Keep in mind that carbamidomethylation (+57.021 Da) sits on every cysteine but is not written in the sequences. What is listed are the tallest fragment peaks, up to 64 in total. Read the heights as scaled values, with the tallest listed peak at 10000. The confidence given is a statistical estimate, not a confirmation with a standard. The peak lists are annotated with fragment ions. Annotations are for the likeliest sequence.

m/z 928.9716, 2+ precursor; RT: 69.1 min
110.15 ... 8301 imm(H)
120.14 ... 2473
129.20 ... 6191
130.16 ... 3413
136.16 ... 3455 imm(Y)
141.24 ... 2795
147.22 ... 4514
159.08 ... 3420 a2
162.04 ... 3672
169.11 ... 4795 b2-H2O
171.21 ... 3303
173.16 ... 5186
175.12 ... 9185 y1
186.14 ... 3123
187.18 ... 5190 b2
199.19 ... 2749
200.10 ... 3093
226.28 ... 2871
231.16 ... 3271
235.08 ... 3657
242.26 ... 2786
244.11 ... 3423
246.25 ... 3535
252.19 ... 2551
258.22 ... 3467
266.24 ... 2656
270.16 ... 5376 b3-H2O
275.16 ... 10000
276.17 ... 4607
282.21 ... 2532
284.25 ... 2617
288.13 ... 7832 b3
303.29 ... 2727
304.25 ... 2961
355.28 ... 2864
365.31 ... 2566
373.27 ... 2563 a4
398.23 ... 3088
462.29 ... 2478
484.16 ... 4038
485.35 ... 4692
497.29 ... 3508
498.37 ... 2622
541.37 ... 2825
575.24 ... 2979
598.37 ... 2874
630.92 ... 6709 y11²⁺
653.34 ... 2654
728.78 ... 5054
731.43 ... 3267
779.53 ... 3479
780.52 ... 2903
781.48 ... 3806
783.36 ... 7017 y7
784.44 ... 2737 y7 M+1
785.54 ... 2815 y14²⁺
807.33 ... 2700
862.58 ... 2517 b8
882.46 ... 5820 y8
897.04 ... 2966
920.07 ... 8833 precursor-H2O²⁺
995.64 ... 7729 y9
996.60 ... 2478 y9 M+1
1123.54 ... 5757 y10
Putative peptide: (+42.01)-SGTLPVHQIVGMGEAYR (0.80)
Observed mass: 1855.929 Da

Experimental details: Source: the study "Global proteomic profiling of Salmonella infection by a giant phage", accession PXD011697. The biological source of the sample is Salmonella phage SPN3US. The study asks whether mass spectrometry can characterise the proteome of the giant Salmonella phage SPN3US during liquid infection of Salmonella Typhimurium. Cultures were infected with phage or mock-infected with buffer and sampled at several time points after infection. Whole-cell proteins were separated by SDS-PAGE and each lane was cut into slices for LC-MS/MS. Sample details: material: cells; medium: M9CA medium with glucose. Proteins were subjected to digestion with trypsin. Instrument: Orbitrap Fusion Lumos. MS2 resolution: low (0.5 m/z tolerance).